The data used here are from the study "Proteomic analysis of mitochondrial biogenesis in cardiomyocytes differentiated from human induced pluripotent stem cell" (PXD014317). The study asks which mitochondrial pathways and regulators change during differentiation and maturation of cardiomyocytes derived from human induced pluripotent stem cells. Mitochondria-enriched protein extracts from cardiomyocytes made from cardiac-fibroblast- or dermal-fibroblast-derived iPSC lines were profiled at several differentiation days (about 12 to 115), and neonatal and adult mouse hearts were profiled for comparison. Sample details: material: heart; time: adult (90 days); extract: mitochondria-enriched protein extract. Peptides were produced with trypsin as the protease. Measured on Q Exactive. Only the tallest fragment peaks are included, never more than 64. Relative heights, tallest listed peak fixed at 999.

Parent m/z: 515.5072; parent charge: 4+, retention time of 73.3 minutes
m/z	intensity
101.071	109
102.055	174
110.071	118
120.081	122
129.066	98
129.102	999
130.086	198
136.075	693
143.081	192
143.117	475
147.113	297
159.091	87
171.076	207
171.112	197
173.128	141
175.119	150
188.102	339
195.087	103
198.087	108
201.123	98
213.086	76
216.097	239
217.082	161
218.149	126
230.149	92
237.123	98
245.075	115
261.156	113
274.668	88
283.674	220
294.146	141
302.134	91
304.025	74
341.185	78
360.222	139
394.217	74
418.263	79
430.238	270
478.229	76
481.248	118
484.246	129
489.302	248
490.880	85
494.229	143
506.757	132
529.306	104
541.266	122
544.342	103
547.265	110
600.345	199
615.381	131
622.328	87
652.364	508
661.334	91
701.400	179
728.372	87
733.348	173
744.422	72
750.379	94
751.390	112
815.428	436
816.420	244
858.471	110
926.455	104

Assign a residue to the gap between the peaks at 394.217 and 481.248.
Observed 87.031, residue mass 87.032, matched to serine (S).

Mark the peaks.
- imm Q, 101.071
- imm E, 102.055
- imm H, 110.071
- b3-H2O^2, 120.081
- y1-H2O, 129.102
- y1-NH3, 130.086
- y1, 147.113
- y2-CH4SO, 230.149
- y2, 294.146
- b7^2, 341.185
- b4, 394.217
- b5, 481.248
- y4, 494.229
- b11^2, 541.266
- y9^2, 547.265
- y5, 622.328
- y13^2, 733.348
- y6, 750.379

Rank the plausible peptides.
AKGHSLSDGLDEVQKAEM[Oxidation]K
P(correct): 99%
Looks chimeric with: GLNEAAIVNK, charge 2, m/z 514.79; its peaks: b2 171.112, y2 261.156, y3 360.222, y5 544.342, y6 615.381, y7 744.422, y8 858.471